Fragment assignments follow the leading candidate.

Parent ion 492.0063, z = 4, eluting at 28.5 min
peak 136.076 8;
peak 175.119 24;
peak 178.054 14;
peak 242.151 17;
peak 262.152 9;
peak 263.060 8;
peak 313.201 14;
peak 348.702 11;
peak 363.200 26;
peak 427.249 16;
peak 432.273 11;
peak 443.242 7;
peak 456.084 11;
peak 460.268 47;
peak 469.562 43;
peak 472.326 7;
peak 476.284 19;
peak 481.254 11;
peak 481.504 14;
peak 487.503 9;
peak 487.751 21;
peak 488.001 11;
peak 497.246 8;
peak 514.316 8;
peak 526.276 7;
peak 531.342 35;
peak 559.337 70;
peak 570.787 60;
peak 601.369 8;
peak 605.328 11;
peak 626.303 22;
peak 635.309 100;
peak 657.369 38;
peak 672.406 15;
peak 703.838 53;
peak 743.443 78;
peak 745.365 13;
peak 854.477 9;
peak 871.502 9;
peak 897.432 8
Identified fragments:
* 136.076 = imm(Y)
* 175.119 = y1
* 262.152 = y2
* 313.201 = b2
* 348.702 = b5 2+
* 363.200 = y3
* 432.273 = a3
* 443.242 = b3-NH3
* 460.268 = b3
* 469.562 = y11 3+
* 476.284 = y4
* 487.503 = p-H2O 4+
* 487.751 = p-NH3 4+
* 488.001 = p-NH3 4+ 13C
* 497.246 = b11 3+
* 526.276 = b8-NH3 2+
* 531.342 = a4
* 559.337 = b4
* 570.787 = y9 2+
* 605.328 = y5
* 626.303 = y10-H2O 2+
* 635.309 = y10 2+
* 703.838 = y11 2+
* 745.365 = b11 2+
* 897.432 = y7
Candidate peptides:
* (+43.01)-RLFVHESRYEELTSR - 0.85
Mods: carbamylation on the N-terminus
Molecular formula: C85H133N27O27
Mass error: +4.9 ppm
Explained intensity: 71%
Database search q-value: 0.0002
From protein: aldehyde dehydrogenase (NAD(+)) (NITINOP_2690, A0A0S4KWV5)
Organism: Candidatus Nitrospira
Observed mass: 1963.996 Da
Residues whose order the peaks leave open: R1-L2, S7-R8, Y9-E10

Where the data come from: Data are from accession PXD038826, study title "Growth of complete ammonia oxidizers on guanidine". This one is from Candidatus Nitrospira inopinata. Digestion: trypsin. Instrument and fragmentation method: Q Exactive HF, HCD.